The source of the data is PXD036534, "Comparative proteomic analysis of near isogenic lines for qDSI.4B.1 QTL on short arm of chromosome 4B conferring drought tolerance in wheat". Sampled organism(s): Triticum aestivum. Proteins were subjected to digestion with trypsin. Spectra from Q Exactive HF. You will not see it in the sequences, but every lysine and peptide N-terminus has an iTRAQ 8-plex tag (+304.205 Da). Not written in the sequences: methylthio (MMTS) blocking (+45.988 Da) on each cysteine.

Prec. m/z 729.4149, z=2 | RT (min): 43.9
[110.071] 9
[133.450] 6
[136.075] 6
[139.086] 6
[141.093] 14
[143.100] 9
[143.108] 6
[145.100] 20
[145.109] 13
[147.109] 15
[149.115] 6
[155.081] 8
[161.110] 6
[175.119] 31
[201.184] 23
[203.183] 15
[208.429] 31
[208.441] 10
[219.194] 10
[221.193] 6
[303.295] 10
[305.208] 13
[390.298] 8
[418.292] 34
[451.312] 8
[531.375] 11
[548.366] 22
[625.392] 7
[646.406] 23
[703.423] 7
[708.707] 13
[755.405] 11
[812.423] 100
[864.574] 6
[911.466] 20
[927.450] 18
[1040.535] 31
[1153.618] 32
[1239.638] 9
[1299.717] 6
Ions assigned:
ion	m/z
y1 +R	175.119
y7	755.405
y8 +G	812.423
y9 +D	927.450
y10 +L	1040.535
b1 +I	418.292
b2 +L	531.375
b3 +D	646.406
b4 +G	703.423
a1	390.298
internal-GP	155.081
Likeliest peptide: ILDGPPGVTER, probability 99%
Chemical formula: C57[13C]7H108N17[15N]O20 | Share of listed intensity explained: 44% | Bond coverage: 5 of 10 | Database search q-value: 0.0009 | Order not fixed by the main ion series: P5-E10